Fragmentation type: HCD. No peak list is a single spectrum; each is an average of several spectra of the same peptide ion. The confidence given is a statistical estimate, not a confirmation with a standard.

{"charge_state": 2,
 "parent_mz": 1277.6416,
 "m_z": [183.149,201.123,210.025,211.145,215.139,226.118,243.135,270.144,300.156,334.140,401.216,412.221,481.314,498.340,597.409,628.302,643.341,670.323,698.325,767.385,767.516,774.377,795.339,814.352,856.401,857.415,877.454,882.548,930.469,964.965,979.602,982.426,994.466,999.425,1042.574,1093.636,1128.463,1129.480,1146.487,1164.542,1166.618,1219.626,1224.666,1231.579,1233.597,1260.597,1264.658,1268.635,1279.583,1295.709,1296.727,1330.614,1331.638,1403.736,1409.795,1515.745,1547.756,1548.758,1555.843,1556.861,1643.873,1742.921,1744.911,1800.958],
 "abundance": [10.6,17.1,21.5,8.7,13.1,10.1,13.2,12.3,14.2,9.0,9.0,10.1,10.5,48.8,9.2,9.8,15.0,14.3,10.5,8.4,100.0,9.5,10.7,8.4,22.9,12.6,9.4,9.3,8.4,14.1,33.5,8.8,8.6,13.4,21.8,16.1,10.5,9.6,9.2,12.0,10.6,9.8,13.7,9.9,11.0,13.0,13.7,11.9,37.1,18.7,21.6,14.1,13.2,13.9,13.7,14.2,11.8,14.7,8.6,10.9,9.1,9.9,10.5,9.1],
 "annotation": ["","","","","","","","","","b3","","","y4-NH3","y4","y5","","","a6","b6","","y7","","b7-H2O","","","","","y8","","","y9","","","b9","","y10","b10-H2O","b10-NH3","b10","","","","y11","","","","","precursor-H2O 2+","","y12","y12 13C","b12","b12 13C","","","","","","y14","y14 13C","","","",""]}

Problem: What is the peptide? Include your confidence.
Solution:
1) EFGINHDADFLAMNPN(+0.98)GLVPLLR - 99%

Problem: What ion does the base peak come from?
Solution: The peak at m/z 767.516 is assigned to y7, which represents the last 7 residues (GLVPLLR), charge 1+.

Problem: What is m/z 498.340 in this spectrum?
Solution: m/z 498.340 is labelled y4, which refers to the last 4 residues (PLLR), charge 1+.

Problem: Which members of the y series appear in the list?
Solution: y4, y5, y7, y8, y9, y10, y11, y12 and y14.